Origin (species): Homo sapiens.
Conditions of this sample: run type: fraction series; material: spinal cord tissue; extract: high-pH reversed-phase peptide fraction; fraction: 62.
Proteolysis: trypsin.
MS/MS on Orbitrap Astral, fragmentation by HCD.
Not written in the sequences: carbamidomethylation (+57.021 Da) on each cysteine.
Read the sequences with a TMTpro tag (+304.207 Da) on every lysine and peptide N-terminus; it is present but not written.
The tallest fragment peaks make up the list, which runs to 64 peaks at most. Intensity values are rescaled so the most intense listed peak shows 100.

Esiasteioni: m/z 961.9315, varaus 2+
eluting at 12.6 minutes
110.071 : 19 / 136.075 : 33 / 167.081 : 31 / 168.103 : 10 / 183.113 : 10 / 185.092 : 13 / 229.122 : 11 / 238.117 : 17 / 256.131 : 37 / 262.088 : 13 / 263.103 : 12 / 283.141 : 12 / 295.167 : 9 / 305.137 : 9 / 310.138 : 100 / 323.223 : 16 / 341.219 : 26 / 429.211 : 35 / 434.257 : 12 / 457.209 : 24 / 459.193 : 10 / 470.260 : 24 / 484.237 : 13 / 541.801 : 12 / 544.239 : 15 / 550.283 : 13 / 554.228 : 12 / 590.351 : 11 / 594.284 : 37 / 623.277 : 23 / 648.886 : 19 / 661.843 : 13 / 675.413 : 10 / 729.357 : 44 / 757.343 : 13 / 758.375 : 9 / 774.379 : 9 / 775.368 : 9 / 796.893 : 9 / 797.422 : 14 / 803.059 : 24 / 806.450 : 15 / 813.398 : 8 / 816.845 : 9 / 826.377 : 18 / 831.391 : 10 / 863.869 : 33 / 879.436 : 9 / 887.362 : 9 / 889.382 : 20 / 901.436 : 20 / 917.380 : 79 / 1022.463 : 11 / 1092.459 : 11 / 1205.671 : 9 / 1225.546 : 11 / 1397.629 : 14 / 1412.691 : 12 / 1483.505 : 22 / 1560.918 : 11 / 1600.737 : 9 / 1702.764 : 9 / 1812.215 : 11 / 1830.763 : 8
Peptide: ECYCPPDFPSALY
Probability correct: 99%
Competing matches: none close
PTMs: only the fixed ones
Error: -3.5 ppm
Backbone bonds with an ion: 6 of 12
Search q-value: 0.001
From protein: Prolargin (PRELP, P51888)
Protein's organism: Homo sapiens
Precursor neutral mass: 1921.848 Da
Order not shown by the fragments: P5-F8, P9-A11, L12-Y13
Explained peaks: imm. Y 136.075, y2 295.167, internal PPD 310.138, b1 434.257, internal PPDF 457.209, internal PDFPS 544.239, y5 550.283, b2 594.284, a3 729.357, b3 757.343, a4 889.382, b4 917.380